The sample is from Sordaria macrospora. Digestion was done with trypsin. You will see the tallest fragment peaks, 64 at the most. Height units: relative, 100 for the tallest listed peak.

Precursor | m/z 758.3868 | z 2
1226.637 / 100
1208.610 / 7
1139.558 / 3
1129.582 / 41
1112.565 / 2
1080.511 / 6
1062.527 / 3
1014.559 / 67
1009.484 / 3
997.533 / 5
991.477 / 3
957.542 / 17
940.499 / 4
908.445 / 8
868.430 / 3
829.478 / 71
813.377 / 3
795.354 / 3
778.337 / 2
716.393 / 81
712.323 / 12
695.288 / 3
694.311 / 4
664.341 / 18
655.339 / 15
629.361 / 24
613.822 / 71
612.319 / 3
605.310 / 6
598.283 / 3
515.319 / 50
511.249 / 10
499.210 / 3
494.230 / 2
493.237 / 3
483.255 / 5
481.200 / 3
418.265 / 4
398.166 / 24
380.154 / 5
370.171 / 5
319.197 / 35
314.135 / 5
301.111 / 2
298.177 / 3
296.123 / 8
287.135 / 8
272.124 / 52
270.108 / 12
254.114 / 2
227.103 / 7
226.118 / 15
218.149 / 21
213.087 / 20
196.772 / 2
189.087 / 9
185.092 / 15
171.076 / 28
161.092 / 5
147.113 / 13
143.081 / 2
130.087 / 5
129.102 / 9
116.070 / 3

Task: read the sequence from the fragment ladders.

The precursor appears at m/z 758.3868 with charge 2+; its neutral mass is 1514.759 Da.

y ions: C-terminus first, starting mass water plus a proton (19.018):
y1 147.113: +128.095 = K
y2 218.149: +71.036 = A
y3 319.197: +101.048 = T
y4 418.265: +99.068 = V
y5 515.319: +97.054 = P
y6 629.361: +114.042 = N
y7 716.393: +87.032 = S
y8 829.478: +113.085 = L/I
y9 957.542: +128.064 = Q
y10 1014.559: +57.017 = G
y11 1129.582: +115.023 = D
y12 1226.637: +97.055 = P
From the last y ion to the whole peptide (MH+): 289.13 = unidentified residues

Together the steps give <gap 289.13>PDGQLSNPVTAK, with each open stretch written as its mass. Each L may be isoleucine.

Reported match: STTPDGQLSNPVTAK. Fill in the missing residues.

- STT: calculated 289.127, observed 289.13
The whole peptide comes to 1514.758 Da, against 1514.759 measured.

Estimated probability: 99%
Peak labels: y1+ 147.113; y2+ 218.149; y3+ 319.197; y4+ 418.265; y5+ 515.319; y6+ 629.361; y7+ 716.393; y8+ 829.478; y9+ 957.542; y10+ 1014.559; y11+ 1129.582; y12+ 1226.637; y12++ 613.822; y13++ 664.341; b2+ 189.087; y1-H2O+ 129.102; y1-NH3+ 130.087; y10-NH3+ 997.533; y11-NH3+ 1112.565; y12-NH3++ 605.310; y13-H2O++ 655.339; b2-H2O+ 171.076; b3-H2O+ 272.124; a2+ 161.092; int(PD-CO) 185.092; int(PD) 213.087; int(PDG) 270.108; int(TPD-H2O) 296.123; int(PVT) 298.177; int(TPD) 314.135; int(PDGQ) 398.166; int(PDGQL) 511.249; int(PDGQLS) 598.283